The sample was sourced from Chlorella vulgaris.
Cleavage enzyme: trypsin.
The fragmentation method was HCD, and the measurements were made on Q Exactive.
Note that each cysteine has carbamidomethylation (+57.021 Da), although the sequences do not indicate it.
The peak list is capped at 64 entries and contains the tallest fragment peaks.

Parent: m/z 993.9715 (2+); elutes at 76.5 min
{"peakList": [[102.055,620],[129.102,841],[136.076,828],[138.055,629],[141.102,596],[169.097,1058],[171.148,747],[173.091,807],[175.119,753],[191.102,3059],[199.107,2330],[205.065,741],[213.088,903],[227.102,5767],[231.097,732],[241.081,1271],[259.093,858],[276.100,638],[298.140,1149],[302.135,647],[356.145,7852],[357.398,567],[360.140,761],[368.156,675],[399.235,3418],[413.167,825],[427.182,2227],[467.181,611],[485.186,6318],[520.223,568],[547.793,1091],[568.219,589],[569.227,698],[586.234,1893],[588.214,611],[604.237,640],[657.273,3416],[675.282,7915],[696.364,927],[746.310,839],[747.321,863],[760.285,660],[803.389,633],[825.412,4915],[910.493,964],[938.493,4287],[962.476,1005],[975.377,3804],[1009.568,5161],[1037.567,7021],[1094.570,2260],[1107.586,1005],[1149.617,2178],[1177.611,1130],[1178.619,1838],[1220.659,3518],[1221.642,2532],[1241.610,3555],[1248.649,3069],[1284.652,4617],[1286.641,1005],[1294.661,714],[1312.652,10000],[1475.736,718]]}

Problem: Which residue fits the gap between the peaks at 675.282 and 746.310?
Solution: The residue matching the gap of 71.028 is alanine (A), residue mass 71.037.

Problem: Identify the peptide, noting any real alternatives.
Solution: IERPAEEIVGM(+15.99)APEEETA - firm, 99%

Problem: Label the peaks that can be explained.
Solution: immonium E (102.06) | int. PA-CO (141.10) | int. PA (169.10) | y2-H2O (173.09) | y2 (191.10) | int. PE-CO (199.11) | int. GM(+15.99) (205.07) | int. ET-H2O (213.09) | int. PE (227.10) | int. ET (231.10) | int. EE-H2O (241.08) | int. EE (259.09) | int. GM(+15.99)A (276.10) | int. PAE (298.14) | y3-H2O (302.14) | int. PEE (356.15) | int. EET (360.14) | b3 (399.24) | int. PAEE (427.18) | int. PEEE (485.19) | b10++ (547.79) | int. PEEET (586.23) | y6-H2O (657.27) | y6 (675.28) | b6 (696.36) | y7 (746.31) | b7 (825.41) | a8 (910.49) | b8 (938.49) | a9 (1009.57) | b9 (1037.57) | b10 (1094.57) | b11-CH4SO (1177.61) | b11 (1241.61) | b12-CH4SO (1248.65) | a12 (1284.65) | b12-H2O (1294.66) | b12 (1312.65)

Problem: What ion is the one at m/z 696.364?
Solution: m/z 696.364 is b6: the first 6 residues (IERPAE), charge 1+.